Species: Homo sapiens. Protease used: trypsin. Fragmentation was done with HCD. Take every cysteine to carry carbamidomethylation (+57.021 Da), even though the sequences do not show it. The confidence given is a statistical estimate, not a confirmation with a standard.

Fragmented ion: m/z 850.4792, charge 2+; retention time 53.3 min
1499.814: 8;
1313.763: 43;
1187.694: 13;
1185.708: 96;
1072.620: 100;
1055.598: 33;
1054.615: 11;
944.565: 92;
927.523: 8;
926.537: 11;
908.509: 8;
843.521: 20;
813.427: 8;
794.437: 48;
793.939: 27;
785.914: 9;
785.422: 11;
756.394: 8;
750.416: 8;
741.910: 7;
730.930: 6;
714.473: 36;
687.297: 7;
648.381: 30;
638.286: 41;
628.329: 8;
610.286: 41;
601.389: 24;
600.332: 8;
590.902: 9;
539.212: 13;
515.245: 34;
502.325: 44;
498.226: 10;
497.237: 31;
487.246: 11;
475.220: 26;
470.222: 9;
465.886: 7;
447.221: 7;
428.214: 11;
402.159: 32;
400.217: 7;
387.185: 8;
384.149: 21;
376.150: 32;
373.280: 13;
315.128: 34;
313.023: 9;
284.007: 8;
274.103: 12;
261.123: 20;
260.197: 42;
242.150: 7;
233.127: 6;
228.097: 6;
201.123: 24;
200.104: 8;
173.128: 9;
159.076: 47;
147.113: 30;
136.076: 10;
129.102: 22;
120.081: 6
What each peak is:
| m/z | ion |
|---|---|
| 1072.620 | y9 |
| 1185.708 | y10 |
| 944.565 | y8 |
| 794.437 | y14^2 13C |
| 502.325 | y4 |
| 1313.763 | y11 |
| 260.197 | y2 |
| 714.473 | y6 |
| 315.128 | internal-N[+0.9840]AQ |
| 515.245 | b5 |
| 1055.598 | y9-17 |
| 402.159 | internal-SN[+0.9840]AQ |
| 497.237 | b5-18 |
| 648.381 | y11-18^2 |
| 147.113 | y1 |
| 793.939 | y14^2 |
| 201.123 | b2 |
| 601.389 | y5 |
| 129.102 | y1-18 |
| 843.521 | y7 |
| 373.280 | y3 |
| 274.103 | internal-SN[+0.9840]A |
| 785.422 | y14-17^2 |
| 1054.615 | y9-18 |
| 428.214 | internal-N[+0.9840]AQL |
| 498.226 | b5-17 |
| 173.128 | a2 |
| 750.416 | y13^2 |
| 628.329 | b6 |
| 1499.814 | y13 |
| 387.185 | b4 |
| 927.523 | y8-17 |
| 756.394 | b7 |
| 200.104 | internal-AQ |
| 600.332 | a6 |
| 741.910 | y13-17^2 |
| 242.150 | internal-QL |
Suggested sequence: ISN[+0.9840]AQLQTELVEILK
Confidence in the match: 0.99
Alternative assignments: -
Mods: deamidation on N3
Formula: C75H130N18O26
Calculated monoisotopic mass: 1698.9404 Da
Matched intensity: 71%
Cleavages seen: 13 of 14
Order not fixed by the main ion series: N3-A4